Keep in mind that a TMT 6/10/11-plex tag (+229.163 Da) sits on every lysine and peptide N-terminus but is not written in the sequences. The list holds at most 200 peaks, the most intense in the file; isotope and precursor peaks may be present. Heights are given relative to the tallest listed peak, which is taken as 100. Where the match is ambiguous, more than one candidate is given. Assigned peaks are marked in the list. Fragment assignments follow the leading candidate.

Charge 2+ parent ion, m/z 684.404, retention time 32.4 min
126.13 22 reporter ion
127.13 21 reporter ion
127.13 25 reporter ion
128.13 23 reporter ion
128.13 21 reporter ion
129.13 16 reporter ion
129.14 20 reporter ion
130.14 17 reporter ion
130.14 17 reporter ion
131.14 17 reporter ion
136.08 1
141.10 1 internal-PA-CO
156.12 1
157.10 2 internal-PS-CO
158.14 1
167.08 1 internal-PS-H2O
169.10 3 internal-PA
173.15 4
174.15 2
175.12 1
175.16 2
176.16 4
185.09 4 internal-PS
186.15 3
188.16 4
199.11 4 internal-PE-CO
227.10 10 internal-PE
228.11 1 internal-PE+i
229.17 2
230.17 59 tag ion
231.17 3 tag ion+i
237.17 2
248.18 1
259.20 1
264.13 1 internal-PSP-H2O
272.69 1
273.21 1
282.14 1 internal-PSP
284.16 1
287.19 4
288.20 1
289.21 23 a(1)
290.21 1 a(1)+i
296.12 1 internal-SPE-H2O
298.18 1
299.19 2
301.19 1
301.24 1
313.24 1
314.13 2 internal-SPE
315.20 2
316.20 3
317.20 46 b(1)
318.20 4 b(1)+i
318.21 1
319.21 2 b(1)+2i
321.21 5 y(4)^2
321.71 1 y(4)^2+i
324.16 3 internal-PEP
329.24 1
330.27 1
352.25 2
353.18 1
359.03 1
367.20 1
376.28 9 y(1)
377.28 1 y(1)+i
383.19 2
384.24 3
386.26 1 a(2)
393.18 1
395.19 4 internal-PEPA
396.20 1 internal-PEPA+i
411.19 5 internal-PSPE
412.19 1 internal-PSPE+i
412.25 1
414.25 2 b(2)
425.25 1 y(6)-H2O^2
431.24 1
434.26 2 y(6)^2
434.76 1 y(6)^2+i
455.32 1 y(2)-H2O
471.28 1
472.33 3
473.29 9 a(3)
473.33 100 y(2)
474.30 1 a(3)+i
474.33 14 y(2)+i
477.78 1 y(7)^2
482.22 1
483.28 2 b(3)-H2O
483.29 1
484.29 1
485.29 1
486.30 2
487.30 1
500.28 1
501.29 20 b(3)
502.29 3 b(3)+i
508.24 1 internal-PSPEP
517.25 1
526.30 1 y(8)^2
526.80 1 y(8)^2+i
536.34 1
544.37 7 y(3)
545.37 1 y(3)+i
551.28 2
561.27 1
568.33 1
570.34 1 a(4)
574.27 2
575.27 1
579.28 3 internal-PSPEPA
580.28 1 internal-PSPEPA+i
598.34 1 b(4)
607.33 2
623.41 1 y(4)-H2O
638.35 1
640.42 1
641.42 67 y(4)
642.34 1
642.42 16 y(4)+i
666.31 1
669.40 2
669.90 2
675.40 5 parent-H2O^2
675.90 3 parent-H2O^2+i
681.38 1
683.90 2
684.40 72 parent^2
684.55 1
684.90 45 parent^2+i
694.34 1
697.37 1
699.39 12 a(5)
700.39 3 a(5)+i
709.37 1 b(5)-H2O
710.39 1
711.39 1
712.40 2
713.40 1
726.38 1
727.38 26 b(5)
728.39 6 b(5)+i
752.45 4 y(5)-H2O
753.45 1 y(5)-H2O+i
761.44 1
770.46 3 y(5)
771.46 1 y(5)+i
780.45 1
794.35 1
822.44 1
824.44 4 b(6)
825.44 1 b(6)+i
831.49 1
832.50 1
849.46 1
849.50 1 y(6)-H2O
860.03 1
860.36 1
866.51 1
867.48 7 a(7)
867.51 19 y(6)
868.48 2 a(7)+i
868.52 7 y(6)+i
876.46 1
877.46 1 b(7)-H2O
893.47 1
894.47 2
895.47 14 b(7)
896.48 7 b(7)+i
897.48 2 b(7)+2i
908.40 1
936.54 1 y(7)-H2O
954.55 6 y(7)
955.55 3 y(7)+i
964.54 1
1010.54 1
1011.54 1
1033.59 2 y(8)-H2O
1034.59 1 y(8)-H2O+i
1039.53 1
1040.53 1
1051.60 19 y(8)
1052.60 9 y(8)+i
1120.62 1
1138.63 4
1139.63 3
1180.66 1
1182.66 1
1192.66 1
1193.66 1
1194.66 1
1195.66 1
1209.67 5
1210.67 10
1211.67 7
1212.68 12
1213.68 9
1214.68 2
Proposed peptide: SPSPEPAPK
Probability correct: 90%
Calculated mass: 1366.7862 Da; Intensity explained: 85%; Cleavages seen: 8 of 8; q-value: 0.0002; Species: Drosophila melanogaster

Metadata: Origin (species): Drosophila melanogaster. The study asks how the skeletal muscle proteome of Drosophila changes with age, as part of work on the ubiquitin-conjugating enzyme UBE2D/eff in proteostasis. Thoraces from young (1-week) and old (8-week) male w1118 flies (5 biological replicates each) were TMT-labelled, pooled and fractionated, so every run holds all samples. Sample conditions: run type: fraction series; strain: w1118; material: thorax (skeletal muscle), male; mixed conditions: age 1 week and 8 weeks; fraction: 10. Peptides were generated by digestion with trypsin. Spectra from Orbitrap Fusion, fragmentation method HCD.